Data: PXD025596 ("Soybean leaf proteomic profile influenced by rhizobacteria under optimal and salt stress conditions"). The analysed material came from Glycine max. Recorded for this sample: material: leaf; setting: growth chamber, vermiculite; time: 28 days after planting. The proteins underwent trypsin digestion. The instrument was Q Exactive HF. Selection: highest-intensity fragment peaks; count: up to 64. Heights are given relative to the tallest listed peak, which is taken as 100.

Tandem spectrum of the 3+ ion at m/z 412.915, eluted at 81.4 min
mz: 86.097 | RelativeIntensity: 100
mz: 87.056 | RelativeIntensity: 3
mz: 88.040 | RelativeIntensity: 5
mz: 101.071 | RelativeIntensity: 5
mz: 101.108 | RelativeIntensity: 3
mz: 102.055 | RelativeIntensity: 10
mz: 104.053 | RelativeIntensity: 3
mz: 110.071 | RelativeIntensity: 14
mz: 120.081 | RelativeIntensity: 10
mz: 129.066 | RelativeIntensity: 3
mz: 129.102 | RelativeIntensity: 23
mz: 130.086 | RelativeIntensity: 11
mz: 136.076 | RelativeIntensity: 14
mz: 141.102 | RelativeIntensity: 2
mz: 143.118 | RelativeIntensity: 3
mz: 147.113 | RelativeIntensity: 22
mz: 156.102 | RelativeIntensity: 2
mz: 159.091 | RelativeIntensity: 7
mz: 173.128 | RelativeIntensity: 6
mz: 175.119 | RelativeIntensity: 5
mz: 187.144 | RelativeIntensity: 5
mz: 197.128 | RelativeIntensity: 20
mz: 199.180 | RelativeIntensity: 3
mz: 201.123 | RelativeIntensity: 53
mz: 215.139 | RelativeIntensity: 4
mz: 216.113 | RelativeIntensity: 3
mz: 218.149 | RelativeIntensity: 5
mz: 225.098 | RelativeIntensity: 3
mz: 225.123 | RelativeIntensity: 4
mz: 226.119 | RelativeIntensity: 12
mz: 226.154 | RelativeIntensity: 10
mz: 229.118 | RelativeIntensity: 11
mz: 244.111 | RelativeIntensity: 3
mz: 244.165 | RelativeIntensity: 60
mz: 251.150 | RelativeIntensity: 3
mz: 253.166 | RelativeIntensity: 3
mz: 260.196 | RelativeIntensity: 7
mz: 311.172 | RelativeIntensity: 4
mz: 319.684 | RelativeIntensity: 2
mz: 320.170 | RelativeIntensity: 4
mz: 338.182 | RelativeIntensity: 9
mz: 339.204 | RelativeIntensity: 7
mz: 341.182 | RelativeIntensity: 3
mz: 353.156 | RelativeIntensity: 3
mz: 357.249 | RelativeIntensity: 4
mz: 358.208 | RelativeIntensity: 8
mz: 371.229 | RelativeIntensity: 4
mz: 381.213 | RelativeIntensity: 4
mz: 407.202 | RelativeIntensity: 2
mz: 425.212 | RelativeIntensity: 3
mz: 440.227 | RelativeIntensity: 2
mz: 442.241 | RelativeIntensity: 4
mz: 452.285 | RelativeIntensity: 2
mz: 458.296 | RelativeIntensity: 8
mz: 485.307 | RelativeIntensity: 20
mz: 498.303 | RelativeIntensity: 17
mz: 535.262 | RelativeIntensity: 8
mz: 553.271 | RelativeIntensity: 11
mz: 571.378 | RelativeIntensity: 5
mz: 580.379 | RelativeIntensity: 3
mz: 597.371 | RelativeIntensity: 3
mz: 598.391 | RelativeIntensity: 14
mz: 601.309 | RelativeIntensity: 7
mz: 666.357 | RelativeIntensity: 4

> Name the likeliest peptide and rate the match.
SIHSQILTLPK, 99%

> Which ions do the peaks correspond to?
86.097,imm L/I
101.071,imm Q
101.108,imm K
110.071,imm H
129.102,y1-H2O
130.086,y1-NH3
147.113,y1
173.128,a2
187.144,int LT-CO
197.128,int LT-H2O
201.123,b2
215.139,int LT
225.098,int HS
226.154,y2-H2O
244.165,y2
251.150,int IH
320.170,b3-H2O
338.182,b3
353.156,int HSQ
357.249,y3
407.202,b4-H2O
425.212,b4
458.296,y4
535.262,b5-H2O
553.271,b5
571.378,y5
666.357,b6

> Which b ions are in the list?
b2, b3, b4, b5 and b6.

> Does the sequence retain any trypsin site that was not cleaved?
None were missed.